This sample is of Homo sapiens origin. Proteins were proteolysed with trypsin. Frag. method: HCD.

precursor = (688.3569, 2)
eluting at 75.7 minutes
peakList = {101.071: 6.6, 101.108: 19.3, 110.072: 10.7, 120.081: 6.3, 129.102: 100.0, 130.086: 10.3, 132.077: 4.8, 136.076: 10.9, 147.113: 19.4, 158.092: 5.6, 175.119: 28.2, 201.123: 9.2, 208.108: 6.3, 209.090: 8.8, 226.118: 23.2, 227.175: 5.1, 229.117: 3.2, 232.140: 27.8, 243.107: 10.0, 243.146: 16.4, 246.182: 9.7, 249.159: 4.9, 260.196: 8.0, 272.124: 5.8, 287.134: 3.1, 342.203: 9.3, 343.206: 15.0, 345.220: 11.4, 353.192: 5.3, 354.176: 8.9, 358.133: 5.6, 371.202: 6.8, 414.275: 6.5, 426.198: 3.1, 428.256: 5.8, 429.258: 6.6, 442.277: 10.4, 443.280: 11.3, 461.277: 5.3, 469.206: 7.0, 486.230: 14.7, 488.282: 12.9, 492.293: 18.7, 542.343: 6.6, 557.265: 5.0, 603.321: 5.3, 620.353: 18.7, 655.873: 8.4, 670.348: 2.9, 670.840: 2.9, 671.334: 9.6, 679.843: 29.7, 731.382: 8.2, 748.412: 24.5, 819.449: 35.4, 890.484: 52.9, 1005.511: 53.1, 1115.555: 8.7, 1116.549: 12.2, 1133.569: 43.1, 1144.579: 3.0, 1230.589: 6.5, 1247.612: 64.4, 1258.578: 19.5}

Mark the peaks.
y1 (175.119); y2 (232.140); y3 (345.220); y4 (492.293); y5 (620.353); y6 (748.412); y7 (819.449); y8 (890.484); y9 (1005.511); y10 (1133.569); y11 (1247.612); b2 (243.146); b3 (371.202); b4 (486.230); b5 (557.265); b10 (1144.579); y1-17 (158.092); y5-17 (603.321); y6-17 (731.382); y10-18 (1115.555); y10-17 (1116.549); y11-17 (1230.589); b2-17 (226.118); b3-18 (353.192); b3-17 (354.176); b4-17 (469.206); a1 (101.108); a3 (343.206); prec-17^2 (679.843); int(NQ) (243.107); int(NQD) (358.133); imm. Q (101.071); imm. F (120.081)

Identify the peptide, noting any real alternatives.
1. KNQDAAQQFLGR (very high)

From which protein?
Spectrin beta chain, non-erythrocytic 2 (SPTBN2, O15020), residues 1262 to 1273.